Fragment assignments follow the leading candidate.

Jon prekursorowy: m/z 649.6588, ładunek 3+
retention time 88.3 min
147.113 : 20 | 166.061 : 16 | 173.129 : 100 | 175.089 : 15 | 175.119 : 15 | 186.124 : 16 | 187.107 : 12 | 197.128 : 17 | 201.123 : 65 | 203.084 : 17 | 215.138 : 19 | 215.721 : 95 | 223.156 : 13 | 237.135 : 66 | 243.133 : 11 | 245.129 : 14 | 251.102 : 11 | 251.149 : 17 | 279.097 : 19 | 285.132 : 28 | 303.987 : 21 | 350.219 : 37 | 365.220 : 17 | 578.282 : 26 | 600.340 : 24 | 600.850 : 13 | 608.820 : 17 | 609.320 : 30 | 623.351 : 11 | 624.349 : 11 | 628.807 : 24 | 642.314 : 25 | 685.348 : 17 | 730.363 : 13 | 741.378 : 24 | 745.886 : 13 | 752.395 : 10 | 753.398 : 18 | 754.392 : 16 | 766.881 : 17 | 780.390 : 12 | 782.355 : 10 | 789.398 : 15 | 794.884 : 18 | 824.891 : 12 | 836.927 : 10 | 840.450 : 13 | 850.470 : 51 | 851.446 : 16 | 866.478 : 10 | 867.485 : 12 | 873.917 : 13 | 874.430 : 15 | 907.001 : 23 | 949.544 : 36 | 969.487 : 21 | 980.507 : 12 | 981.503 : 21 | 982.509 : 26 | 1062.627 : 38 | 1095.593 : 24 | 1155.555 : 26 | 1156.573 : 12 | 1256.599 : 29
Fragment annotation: 175.12 (y1), 642.31 (y5), 741.38 (y6), 840.45 (y7), 969.49 (y8), 1155.56 (y10), 1256.60 (y11), 628.81 (y11(2+)), 685.35 (y12(2+)), 766.88 (y13(2+)), 201.12 (b2), 578.28 (b5), 173.13 (a2)
Candidate: SLVDYLTGEEVVC(cam)HVAR
Est. probability: 0.99
Modifications: carbamidomethylation on C13 | Chemical formula: C84H135N23O28S | Calculated monoisotopic mass: 1945.9568 Da | Mass error: -1.1 ppm | Intensity explained: 28% | From protein: Large ribosomal subunit protein mL44 (MRPL44, Q2KIS2) | Organism: Bos taurus

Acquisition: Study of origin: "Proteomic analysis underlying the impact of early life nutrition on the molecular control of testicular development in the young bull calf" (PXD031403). The sample material stems from Bos taurus. The sample: material: testes parenchyma. Enzymatic digestion was performed using trypsin. Peptides were fragmented with HCD and the spectra were recorded on Q Exactive.